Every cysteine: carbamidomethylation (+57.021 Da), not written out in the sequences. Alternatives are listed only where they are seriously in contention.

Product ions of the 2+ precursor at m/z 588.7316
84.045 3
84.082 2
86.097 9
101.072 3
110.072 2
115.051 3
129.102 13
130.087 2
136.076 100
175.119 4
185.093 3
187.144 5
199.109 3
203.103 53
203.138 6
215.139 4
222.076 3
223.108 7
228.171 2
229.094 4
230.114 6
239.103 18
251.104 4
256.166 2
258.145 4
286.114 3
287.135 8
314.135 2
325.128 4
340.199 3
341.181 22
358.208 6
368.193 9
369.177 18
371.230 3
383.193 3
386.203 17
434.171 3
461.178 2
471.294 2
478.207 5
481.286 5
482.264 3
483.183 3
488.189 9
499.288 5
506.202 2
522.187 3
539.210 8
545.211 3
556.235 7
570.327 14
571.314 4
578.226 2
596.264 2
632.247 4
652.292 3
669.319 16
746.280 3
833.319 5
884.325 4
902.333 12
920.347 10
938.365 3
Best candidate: GGGGGGYGSGGSSYG, probability 85%
Chemical formula: C47H65N15O21 | Explained intensity: 34% | Backbone bonds with an ion: 5 of 14 | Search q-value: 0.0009 | From protein: Keratin, type II cytoskeletal 1 (KRT1, P04264) | Location: 519-533 | Organism: Homo sapiens | Observed mass: 1175.449 Da | Residues whose order the peaks leave open: G6-Y7, G8-S13, Y14-G15
Assigned peaks:
  239.103 y2
  115.051 b2
  229.094 b4
  286.114 b5
  506.202 b7
  938.365 b13
  325.128 b6-H2O
  488.189 b7-H2O
  545.211 b8-H2O
  632.247 b9-H2O
  833.319 b12-H2O
  920.347 b13-H2O
  478.207 a7
  136.076 Imm-Y

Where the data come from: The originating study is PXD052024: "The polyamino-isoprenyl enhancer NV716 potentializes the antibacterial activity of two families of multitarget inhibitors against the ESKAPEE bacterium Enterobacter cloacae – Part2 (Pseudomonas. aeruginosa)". In terms of species, the sample is from Pseudomonas aeruginosa BWHPSA046. Sample details: strain: PAO1; material: total cell lysate; extract: streptavidin enrichment of desthiobiotin-clicked proteins. The protease used was trypsin. The measurements were made on Q Exactive Plus. Where isotope peaks gave a fragment's charge, it was converted to its singly charged m/z.